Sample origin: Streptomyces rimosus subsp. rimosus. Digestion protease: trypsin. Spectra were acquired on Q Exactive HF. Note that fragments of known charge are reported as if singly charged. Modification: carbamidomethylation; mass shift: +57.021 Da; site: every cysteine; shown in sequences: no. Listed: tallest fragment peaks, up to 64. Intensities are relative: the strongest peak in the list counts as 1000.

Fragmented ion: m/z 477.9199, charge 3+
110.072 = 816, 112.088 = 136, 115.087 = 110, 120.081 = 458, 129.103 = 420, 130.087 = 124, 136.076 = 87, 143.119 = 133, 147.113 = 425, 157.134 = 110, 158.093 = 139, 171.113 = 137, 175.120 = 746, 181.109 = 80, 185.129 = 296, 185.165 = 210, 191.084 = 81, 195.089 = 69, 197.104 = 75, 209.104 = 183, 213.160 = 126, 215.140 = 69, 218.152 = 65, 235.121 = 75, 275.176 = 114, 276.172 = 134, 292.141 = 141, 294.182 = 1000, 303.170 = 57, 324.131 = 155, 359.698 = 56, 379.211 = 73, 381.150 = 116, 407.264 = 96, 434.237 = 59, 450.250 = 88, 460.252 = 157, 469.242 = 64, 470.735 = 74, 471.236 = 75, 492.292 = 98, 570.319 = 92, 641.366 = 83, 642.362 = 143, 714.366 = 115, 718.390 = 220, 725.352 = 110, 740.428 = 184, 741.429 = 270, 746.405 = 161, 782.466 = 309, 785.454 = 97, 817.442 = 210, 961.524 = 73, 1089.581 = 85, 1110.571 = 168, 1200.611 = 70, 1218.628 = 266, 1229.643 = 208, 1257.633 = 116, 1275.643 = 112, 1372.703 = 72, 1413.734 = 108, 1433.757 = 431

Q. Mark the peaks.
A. 175.120: y1+; 379.211: y3+; 492.292: y4+; 718.390: y6+; 359.698: y6++; 961.524: y8+; 1089.581: y9+; 1218.628: y10+; 471.236: b4+; 714.366: b6+; 470.735: b8++; 1110.571: b10+; 1257.633: b11+; 158.093: y1-NH3+; 1200.611: y10-H2O+; 197.104: b2-NH3+; 1229.643: a11+; 112.088: immonium R-NH3; 120.081: immonium F

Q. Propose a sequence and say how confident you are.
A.
  GREQSRPELGFR	99%

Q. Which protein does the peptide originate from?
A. Translation initiation factor IF-3 (infC, A0ABY3ZBD8), residues 96 to 107.

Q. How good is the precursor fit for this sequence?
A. Theoretical m/z 477.9199; mass error 0.0 ppm.

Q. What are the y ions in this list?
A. y1, y3, y4, y6, y8, y9 and y10.